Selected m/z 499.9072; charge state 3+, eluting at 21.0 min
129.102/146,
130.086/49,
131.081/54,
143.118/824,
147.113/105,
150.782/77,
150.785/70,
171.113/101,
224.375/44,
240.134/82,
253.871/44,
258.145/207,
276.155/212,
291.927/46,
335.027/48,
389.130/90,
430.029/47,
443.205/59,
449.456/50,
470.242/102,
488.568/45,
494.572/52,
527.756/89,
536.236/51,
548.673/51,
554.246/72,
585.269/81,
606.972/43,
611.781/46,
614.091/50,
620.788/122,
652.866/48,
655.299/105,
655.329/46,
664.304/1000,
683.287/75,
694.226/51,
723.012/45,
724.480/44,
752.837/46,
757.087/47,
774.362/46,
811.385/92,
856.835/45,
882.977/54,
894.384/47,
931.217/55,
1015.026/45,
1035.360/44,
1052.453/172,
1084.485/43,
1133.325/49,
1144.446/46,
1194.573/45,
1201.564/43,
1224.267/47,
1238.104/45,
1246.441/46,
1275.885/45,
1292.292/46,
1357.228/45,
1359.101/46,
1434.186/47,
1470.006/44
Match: GLSADDKKEYDEK (0.99)
Chemical formula: C63H100N16O26 | Precursor error: +0.2 ppm | Bonds covered: 10 of 12 | Source protein: Uncharacterized protein (CHLRE_06g261450v5, A8HXE1) | Location: 101-113 | Neutral mass: 1496.700 Da | Order taken from the database: G1-L2, Y10-D11
Peaks accounted for: 147.113 -> y1, 276.155 -> y2, 554.246 -> y4, 683.287 -> y5, 811.385 -> y6, 470.242 -> y7²⁺, 527.756 -> y8²⁺, 585.269 -> y9²⁺, 620.788 -> y10²⁺, 664.304 -> y11²⁺, 443.205 -> y11³⁺, 171.113 -> b2, 258.145 -> b3, 611.781 -> b11²⁺, 129.102 -> y1-H2O, 130.086 -> y1-NH3, 536.236 -> y4-H2O, 655.299 -> y11-H2O²⁺, 240.134 -> b3-H2O, 143.118 -> a2, 389.130 -> internal SADD

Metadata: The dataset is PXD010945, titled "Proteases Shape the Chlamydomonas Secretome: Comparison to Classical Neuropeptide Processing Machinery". The sample analysed here came from Chlamydomonas reinhardtii. Conditions of this sample: material: soluble secretome of mating gametes; extract: SDS-PAGE gel slice, tryptic digest. Enzymatic digestion was performed using trypsin. Spectra were acquired on Orbitrap Fusion.